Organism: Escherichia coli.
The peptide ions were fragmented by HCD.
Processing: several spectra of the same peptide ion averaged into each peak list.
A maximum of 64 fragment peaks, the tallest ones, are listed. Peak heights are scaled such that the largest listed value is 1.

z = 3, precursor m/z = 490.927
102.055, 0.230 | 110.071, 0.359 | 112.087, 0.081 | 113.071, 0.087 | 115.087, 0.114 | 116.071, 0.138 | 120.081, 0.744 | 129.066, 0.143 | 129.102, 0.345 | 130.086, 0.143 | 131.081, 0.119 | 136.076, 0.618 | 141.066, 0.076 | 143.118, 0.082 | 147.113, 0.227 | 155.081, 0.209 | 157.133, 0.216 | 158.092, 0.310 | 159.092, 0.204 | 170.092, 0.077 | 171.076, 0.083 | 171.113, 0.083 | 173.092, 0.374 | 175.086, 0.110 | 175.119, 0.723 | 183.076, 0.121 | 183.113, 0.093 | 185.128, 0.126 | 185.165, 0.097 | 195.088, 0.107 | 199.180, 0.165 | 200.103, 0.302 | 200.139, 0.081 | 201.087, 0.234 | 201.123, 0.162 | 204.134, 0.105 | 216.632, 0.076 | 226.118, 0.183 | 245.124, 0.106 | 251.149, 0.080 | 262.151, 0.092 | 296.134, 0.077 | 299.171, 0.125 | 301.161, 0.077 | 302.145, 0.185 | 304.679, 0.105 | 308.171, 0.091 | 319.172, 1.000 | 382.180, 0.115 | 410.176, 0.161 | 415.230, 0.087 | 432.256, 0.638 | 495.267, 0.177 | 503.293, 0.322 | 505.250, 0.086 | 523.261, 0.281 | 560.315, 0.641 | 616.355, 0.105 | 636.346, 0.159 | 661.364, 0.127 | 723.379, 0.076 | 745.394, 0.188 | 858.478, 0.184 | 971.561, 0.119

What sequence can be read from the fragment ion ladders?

The precursor, m/z 490.927 with charge state 3+, has neutral mass 1469.759 Da.

y series | from C-terminus | start H2O + H+ (19.018):
y1 175.119: +156.101 = R
y2 262.151: +87.032 = S
y3 319.172: +57.021 = G
y4 432.256: +113.084 = L/I
y5 503.293: +71.037 = A
y6 560.315: +57.022 = G
y7 661.364: +101.049 = T
From the last y ion up to MH+: 809.40 = an unresolved gap

The b series is read from the N-terminus and starts from a proton (1.007):
b 410.176: +409.169 = an unresolved gap
b 523.261: +113.085 = L/I
b 636.346: +113.085 = L/I
b 723.379: +87.033 = S

From b 723.379, y 661.364 and the neutral mass: 87.03 = S

From these steps alone: <409.169>LLSSTGALGSR. Read L as L or I.

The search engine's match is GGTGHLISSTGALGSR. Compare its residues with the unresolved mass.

The gap of 409.169 is GGTGH, calculated 409.171.
The whole peptide comes to 1469.759 Da, against 1469.759 measured.

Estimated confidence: almost certain
Fragment matches:
imm(H)	110.071
imm(R-17)	112.087
int GA	129.066
int LG-28	143.118
int AL-28	157.133
y1-17	158.092
int LG	171.113
y1	175.119
int IS-18	183.113
int AL	185.128
int GH	195.088
int IS	201.123
y4(2+)	216.632
y2-17	245.124
int HL	251.149
y2	262.151
int TGH	296.134
int GALG	299.171
y3-18	301.161
y3-17	302.145
int GHL	308.171
y3	319.172
a5	382.180
b5	410.176
y4-17	415.230
y4	432.256
a6	495.267
y5	503.293
b6-18	505.250
b6	523.261
y6	560.315
b7	636.346
y7	661.364
b8	723.379